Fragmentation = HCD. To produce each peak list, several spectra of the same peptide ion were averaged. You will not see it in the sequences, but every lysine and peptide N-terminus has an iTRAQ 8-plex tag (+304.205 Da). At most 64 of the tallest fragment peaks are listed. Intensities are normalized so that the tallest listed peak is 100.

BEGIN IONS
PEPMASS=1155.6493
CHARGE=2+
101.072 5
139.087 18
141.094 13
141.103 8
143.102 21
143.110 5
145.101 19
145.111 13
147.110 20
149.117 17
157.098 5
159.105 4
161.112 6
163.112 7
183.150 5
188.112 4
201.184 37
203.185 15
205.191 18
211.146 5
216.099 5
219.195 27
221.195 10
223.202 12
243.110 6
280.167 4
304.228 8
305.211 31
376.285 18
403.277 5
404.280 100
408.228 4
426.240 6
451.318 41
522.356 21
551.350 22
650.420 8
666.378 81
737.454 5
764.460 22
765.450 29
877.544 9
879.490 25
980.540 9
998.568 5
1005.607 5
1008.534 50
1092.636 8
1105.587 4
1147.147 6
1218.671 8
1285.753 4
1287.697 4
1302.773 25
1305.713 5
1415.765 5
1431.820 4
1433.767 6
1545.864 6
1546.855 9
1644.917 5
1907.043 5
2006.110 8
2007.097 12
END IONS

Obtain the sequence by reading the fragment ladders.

Neutral mass 2309.284 Da (precursor m/z 1155.6493, 2+).

y ladder (C-terminus first), start = water + proton (19.018):
y1 451.318: +432.300 = K(+304.21)
y2 522.356: +71.038 = A
y3 650.420: +128.064 = Q
y4 764.460: +114.040 = N
y5 877.544: +113.084 = L/I
y6 1005.607: +128.063 = Q
y7 1092.636: +87.029 = S
y9 1302.773: +210.137 = perhaps L/I + P (order unknown)
y10 1431.820: +129.047 = E
y11 1545.864: +114.044 = N
y12 1644.917: +99.053 = V
Delta mass, final y ion to intact peptide (MH+): 665.37 = a stretch that the mass alone does not identify

b series, read from the N-terminus, beginning at a proton (1.007):
b1 404.280: +403.273 = V with the terminal +304.21
b2 551.350: +147.070 = F
b3 666.378: +115.028 = D
b4 765.450: +99.072 = V
b5 879.490: +114.040 = N
b6 1008.534: +129.044 = E
b7 1105.587: +97.053 = P
b8 1218.671: +113.084 = L/I
b9 1305.713: +87.042 = S
b10 1433.767: +128.054 = Q
b11 1546.855: +113.088 = L/I

Match: VFDVNEPLSQINQAK, calculated mass 2309.284 Da. These steps cannot tell L from I.

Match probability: 99%
What each peak is:
  404.280 b1
  666.378 b3
  1008.534 b6
  451.318 y1
  305.211 tag ion
  765.450 b4
  1302.773 y9
  879.490 b5
  764.460 y4
  551.350 b2
  522.356 y2
  376.285 a1
  980.540 a6
  1546.855 b11
  877.544 y5
  650.420 y3
  1218.671 b8
  1092.636 y7
  1545.864 y11
  426.240 internal-PLSQ
  1433.767 b10
  1147.147 parent-NH3²⁺
  243.110 internal-NQ
  1907.043 y14
  216.099 internal-SQ
  1644.917 y12
  1305.713 b9
  737.454 a4
  183.150 internal-PL-CO
  101.072 immonium Q
  1005.607 y6
  1415.765 b10-H2O
  211.146 internal-PL
  1287.697 b9-H2O
  1431.820 y10
  1285.753 y9-NH3
  1105.587 b7